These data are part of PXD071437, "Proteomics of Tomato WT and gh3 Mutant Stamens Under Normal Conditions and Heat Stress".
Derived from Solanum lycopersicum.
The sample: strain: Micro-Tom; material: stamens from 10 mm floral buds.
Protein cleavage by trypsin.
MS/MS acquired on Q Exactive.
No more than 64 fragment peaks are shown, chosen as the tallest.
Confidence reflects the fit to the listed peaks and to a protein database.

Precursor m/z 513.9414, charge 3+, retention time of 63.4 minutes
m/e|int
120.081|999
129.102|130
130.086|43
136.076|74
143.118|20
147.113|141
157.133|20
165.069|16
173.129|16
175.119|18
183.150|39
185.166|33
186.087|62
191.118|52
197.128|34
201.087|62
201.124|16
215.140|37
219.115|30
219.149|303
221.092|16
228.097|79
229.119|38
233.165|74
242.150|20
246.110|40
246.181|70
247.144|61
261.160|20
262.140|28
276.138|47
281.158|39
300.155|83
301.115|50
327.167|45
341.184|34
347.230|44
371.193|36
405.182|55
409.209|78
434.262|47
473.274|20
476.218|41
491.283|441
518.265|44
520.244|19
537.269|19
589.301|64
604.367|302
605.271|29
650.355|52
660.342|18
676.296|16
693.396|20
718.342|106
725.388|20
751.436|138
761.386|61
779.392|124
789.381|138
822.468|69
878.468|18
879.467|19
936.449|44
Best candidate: M[Oxidation]KEIAEAFLGSTVK
Confidence: confident
Calculated monoisotopic mass: 1538.8014 Da
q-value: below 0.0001
Order not fixed by the main ion series: M1-K2
Annotated peaks:
120.081	immonium F
491.283	y(5)
604.367	y(6)
147.113	y(1)
751.436	y(7)
789.381	b(7)
129.102	y(1)-H2O
718.342	b(6)
228.097	internal-GST-H2O
233.165	internal-FL-CO
246.181	y(2)
822.468	y(8)
589.301	b(5)
201.087	internal-AE
761.386	a(7)
405.182	b(3)
191.118	internal-AF-CO
276.138	b(2)
434.262	y(4)
936.449	b(8)
347.230	y(3)
518.265	b(4)
130.086	y(1)-NH3
246.110	internal-GST
341.184	b(3)-CH4SO
219.115	internal-AF
725.388	b(7)-CH4SO
473.274	y(5)-H2O
261.160	internal-FL
173.129	internal-TV-CO
201.124	internal-TV
Likely also present: FVEIQFDK, 2+, precursor 513.27. Ions: b(2) 247.144, y(2) 262.140, y(3) 409.209, y(4) 537.269, y(5) 650.355, y(6) 779.392, y(7) 878.468